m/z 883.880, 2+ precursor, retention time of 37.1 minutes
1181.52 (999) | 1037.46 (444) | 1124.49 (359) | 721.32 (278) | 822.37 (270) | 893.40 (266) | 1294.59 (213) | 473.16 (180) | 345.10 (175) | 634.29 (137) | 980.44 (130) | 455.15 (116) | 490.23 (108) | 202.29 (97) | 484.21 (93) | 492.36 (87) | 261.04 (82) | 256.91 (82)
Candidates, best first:
- GADGGDLGSGSATSGSGSGNR - 99%
Calculated mass: 1765.7463 Da
Matched peaks: internal DGGD = 345.10, b6-H2O+ = 455.15, b6+ = 473.16, y5+ = 490.23, y7+ = 634.29, y8+ = 721.32, y9+ = 822.37, y10+ = 893.40, y11+ = 980.44, y12+ = 1037.46, y13+ = 1124.49, y14+ = 1181.52, y15+ = 1294.59

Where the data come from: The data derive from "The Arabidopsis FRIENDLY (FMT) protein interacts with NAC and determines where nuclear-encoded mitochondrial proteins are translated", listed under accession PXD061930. This one is from Arabidopsis thaliana. The study asks which proteins are near the Arabidopsis FRIENDLY (FMT) protein during translation, using TurboID proximity labelling. Seedlings expressing Turbo-FMT or the Turbo-YFP control were labelled with biotin, with or without prior cycloheximide to block translation. Biotinylated proteins were purified and identified by LC-MS/MS. The proteins were cleaved with trypsin. Mass spectrometer used: Q Exactive Plus.